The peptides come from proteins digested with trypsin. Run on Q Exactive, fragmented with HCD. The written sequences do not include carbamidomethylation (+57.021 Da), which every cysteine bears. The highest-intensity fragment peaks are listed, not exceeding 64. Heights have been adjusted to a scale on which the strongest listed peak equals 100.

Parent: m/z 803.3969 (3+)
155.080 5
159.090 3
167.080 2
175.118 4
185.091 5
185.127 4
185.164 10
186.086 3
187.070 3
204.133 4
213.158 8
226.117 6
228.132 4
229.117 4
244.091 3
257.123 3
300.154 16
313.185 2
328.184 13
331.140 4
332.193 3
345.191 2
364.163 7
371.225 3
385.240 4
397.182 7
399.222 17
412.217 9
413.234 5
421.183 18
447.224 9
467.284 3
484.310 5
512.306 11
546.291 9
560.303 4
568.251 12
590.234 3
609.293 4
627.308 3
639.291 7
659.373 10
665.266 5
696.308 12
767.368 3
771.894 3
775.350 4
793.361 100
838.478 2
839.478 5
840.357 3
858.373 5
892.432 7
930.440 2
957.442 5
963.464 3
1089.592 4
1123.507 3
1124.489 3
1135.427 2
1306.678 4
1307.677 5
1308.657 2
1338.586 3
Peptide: VLDALFPSVQGGTCAVPGAFGCGK (99%)
PTMs: only the fixed ones | Molecular formula: C106H166N28O32S2 | Calculated monoisotopic mass: 2407.1664 Da | Share of listed intensity explained: 78% | Bonds covered: 16 of 23 | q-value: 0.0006 | Observed mass: 2407.169 Da
Interpreted peaks:
- internal-PG, 155.080
- internal-PS-H2O, 167.080
- internal-PS, 185.091
- internal-AL, 185.127
- a2, 185.164
- internal-QG, 186.086
- internal-DA, 187.070
- y2, 204.133
- b2, 213.158
- internal-PGA, 226.117
- internal-VQ, 228.132
- internal-LD, 229.117
- internal-LDA, 300.154
- b3, 328.184
- internal-CAV, 331.140
- internal-ALF, 332.193
- y3, 364.163
- a4, 371.225
- y8++, 397.182
- b4, 399.222
- internal-PSVQ, 412.217
- internal-LDAL, 413.234
- y4, 421.183
- internal-DALF, 447.224
- a5, 484.310
- b5, 512.306
- y5, 568.251
- internal-PGAFGC, 590.234
- y6, 639.291
- b6, 659.373
- y7, 696.308
- y8, 793.361
- y9, 892.432
- y10, 963.464
- y11, 1123.507
- y14, 1338.586